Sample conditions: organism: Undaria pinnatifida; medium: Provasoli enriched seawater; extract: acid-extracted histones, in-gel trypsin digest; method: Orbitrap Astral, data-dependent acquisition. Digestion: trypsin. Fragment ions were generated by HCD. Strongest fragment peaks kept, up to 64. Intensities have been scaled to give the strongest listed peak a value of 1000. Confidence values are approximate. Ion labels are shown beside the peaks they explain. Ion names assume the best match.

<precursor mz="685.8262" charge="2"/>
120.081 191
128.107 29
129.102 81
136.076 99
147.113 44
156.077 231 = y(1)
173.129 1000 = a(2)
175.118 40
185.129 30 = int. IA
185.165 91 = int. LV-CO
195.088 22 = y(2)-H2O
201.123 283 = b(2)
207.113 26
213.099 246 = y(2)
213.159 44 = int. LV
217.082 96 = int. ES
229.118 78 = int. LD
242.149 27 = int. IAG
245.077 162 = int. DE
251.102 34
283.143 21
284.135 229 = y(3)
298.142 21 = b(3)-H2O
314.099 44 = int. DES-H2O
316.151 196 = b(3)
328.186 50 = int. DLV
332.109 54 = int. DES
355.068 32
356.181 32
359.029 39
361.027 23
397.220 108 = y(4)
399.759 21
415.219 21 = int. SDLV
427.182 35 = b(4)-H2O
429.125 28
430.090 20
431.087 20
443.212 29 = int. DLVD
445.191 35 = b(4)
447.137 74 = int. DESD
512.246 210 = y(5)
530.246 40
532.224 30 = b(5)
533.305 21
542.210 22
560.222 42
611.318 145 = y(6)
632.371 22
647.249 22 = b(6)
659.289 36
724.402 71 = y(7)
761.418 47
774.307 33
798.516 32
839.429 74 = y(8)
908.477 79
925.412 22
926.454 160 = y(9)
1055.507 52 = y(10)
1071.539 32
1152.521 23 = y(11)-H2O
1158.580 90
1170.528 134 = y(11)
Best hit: SLDESDLVDIAGH (99%)
Mass error: +1.2 ppm; Intensity explained: 76%; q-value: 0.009; Protein: Photosystem II cytochrome c550 (psbV, A0A6B7IKI5); Location: 128-140; Cleavage: one end was not made by the enzyme; Stretches of unproven order: S1-L2